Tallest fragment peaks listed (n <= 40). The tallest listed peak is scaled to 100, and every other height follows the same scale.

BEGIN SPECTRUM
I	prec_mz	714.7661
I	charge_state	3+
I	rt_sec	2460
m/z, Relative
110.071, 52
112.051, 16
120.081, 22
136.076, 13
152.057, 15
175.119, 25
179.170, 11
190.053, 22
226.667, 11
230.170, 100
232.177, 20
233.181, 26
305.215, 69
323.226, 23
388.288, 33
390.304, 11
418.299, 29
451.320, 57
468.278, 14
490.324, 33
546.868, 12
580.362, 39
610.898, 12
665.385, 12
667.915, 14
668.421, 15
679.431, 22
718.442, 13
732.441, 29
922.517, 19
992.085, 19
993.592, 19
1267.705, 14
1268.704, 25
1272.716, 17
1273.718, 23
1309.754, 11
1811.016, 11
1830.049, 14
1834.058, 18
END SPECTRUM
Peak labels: 451.32 -> y1 +K(+304.21) | 580.36 -> y2 +E | 679.43 -> y3 +V | 922.52 -> y5 +NE | 418.30 -> b1 +(+304.21)-L | 490.32 -> b3^2 +K(+304.21)E | 546.87 -> b4^2 +L | 610.90 -> b5^2 +Q | 667.92 -> b6^2 +N | 732.44 -> b7^2 +E | 390.30 -> a1 | 305.22 -> tag ion | 668.42 -> b6^2 M+1
Proposed peptides:
1) (+304.21)-LK(+304.21)ELQNEVEK(+304.21): secure
Mods: a TMTpro tag on the N-terminus, a TMTpro tag on K2 and a TMTpro tag on K10
Mass error: -5.3 ppm
Explained intensity: 38%
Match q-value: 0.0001
Observed mass: 2141.276 Da

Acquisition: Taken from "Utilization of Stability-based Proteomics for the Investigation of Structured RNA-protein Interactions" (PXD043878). Organism of origin: Homo sapiens. The proteins had been digested by trypsin. The mass spectrometer used was Orbitrap Exploris 480, with HCD as the fragmentation method.